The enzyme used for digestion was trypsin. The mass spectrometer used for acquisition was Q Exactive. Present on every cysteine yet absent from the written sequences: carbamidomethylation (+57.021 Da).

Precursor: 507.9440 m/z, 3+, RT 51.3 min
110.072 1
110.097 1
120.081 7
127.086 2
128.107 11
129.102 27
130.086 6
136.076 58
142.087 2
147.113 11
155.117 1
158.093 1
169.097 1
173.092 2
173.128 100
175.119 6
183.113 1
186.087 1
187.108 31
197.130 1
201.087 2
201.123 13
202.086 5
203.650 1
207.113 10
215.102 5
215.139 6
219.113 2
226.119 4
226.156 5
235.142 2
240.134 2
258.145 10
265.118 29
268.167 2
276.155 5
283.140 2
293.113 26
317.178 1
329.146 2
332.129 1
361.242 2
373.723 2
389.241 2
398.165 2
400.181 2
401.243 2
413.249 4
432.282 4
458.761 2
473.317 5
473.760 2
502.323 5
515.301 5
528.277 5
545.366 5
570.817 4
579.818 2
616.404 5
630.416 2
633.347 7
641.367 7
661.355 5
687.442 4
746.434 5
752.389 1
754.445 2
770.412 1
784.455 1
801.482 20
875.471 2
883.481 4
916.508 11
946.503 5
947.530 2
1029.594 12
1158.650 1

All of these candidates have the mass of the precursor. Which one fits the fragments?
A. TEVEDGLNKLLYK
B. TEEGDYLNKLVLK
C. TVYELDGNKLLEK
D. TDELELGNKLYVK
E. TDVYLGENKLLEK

TVYELDGNKLLEK, candidate C. Ion matches (b and y): 1 for A, 1 for B, 15 for C, 1 for D and 5 for E.

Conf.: high, 99%
Peak annotations:
129.102 → y1-H2O
130.086 → y1-NH3
136.076 → immonium Y
147.113 → y1
173.128 → a2
183.113 → b2-H2O
201.123 → b2
258.145 → y2-H2O
265.118 → int(YE-CO)
276.155 → y2
293.113 → int(YE)
389.241 → y3
400.181 → int(LDGN)
401.243 → y7++
413.249 → int(GNKL)
458.761 → y8++
502.323 → y4
515.301 → y9++
570.817 → y10-H2O++
579.818 → y10++
630.416 → y5
661.355 → y11++
784.455 → y7-NH3
801.482 → y7
916.508 → y8
1029.594 → y9
1158.650 → y10